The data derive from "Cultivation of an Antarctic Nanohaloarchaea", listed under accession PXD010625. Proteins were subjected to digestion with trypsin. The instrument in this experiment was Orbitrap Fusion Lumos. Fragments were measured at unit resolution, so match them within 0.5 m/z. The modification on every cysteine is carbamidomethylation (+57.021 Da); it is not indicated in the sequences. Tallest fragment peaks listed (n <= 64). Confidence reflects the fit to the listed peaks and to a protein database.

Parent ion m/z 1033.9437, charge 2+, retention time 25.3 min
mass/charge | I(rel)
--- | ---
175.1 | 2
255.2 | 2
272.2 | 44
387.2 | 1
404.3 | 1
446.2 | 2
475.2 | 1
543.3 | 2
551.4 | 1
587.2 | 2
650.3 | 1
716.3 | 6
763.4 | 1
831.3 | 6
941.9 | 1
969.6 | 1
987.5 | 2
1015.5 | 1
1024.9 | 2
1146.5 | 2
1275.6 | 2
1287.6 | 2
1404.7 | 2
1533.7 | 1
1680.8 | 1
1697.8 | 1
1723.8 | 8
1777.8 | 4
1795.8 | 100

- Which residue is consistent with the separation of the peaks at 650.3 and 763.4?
  For a gap of 113.1, the match is leucine or isoleucine (L/I), with residue mass 113.1.

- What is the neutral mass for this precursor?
  The neutral mass is 2065.873 Da, from (m/z − 1.00728) × 2.

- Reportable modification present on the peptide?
  The answer is no.

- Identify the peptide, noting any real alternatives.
  VYEEELSDDEAEDRDPR, high

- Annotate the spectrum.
  y1 at 175.1; y2-17 at 255.2; y2 at 272.2; y3 at 387.2; y4 at 543.3; b5 at 650.3; b6 at 763.4; y8 at 987.5; y11-17 at 1287.6; b15-18 at 1777.8; b15 at 1795.8

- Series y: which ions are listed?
  y1, y2, y3, y4 and y8.

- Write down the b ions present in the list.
  b5, b6 and b15.